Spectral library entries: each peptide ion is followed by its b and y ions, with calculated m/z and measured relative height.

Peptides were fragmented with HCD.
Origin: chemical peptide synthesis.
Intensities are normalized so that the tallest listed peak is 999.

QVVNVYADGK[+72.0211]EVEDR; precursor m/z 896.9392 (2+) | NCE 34
[175.119, 509] <y1>
[228.134, 353] <b2>
[290.146, 143] <y2>
[327.203, 101] <b3>
[419.188, 113] <y3>
[441.246, 109] <b4>
[518.257, 103] <y4>
[540.314, 47] <b5>
[647.299, 74] <y5>
[847.416, 42] <y6>
[904.437, 665] <y7>
[1019.464, 323] <y8>
[1090.501, 493] <y9>
[1253.564, 999] <y10>
[1352.633, 178] <y11>
[1466.676, 385] <y12>
[1565.744, 331] <y13>

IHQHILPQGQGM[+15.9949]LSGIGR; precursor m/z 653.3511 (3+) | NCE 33
[175.119, 137] <y1>
[232.140, 110] <y2>
[251.150, 208] <b2>
[315.180, 95] <b5^2+>
[345.224, 32] <y3>
[371.722, 152] <b6^2+>
[379.209, 292] <b3>
[402.246, 209] <y4>
[420.248, 41] <b7^2+>
[484.277, 34] <b8^2+>
[489.278, 455] <y5>
[512.788, 28] <b9^2+>
[516.268, 410] <b4>
[560.282, 29] <y11^2+>
[576.817, 178] <b10^2+>
[602.362, 358] <y6>
[605.328, 64] <b11^2+>
[608.809, 371] <y12^2+>
[629.352, 572] <b5>
[665.351, 25] <y13^2+>
[742.436, 999] <b6>
[749.397, 70] <y7>
[806.419, 343] <y8>
[807.414, 138] <b15^2+>
[854.452, 28] <y16^2+>
[934.477, 61] <y9>
[967.547, 67] <b8>
[991.499, 261] <y10>
[1024.569, 56] <b9>
[1119.557, 56] <y11>
[1152.627, 146] <b10>
[1216.610, 88] <y12>
[1329.694, 20] <y13>

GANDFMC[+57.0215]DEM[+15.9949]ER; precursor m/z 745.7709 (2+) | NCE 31
[129.066, 801] <b2>
[175.119, 866] <y1>
[243.109, 521] <b3>
[304.162, 265] <y2>
[358.136, 999] <b4>
[451.197, 254] <y3>
[505.204, 387] <b5>
[580.240, 565] <y4>
[636.245, 76] <b6>
[695.266, 608] <y5>
[1316.423, 23] <b11>

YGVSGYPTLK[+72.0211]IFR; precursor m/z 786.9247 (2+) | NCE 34
[175.119, 57] <y1>
[221.092, 172] <b2>
[320.160, 36] <b3>
[322.187, 36] <y2>
[407.193, 16] <b4>
[435.271, 37] <y3>
[464.214, 30] <b5>
[473.790, 68] <y7^2+>
[555.321, 10] <y8^2+>
[627.277, 19] <b6>
[635.388, 50] <y4>
[748.472, 37] <y5>
[849.519, 61] <y6>
[946.572, 999] <y7>
[1109.635, 112] <y8>
[1166.657, 233] <y9>
[1253.689, 383] <y10>
[1352.757, 20] <y11>
[1409.779, 32] <y12>

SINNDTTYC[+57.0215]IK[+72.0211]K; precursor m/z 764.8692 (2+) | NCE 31
[147.113, 550] <y1>
[201.123, 795] <b2>
[315.166, 222] <b3>
[347.229, 999] <y2>
[429.209, 53] <b4>
[460.313, 306] <y3>
[544.236, 77] <b5>
[550.768, 36] <y8^2+>
[645.284, 37] <b6>
[664.811, 13] <y10^2+>
[691.816, 13] <b11^2+>
[909.395, 7] <b8>
[1328.615, 3] <y10>
[1382.626, 3] <b11>

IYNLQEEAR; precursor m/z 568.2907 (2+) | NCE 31
[175.119, 165] <y1>
[246.156, 154] <y2>
[277.155, 307] <b2>
[316.654, 7] <y5^2+>
[373.196, 31] <y6^2+>
[375.199, 102] <y3>
[391.198, 265] <b3>
[430.217, 11] <y7^2+>
[504.241, 240] <y4>
[511.749, 7] <y8^2+>
[632.300, 432] <y5>
[745.384, 343] <y6>
[859.427, 999] <y7>
[890.425, 1] <b7>
[1022.490, 290] <y8>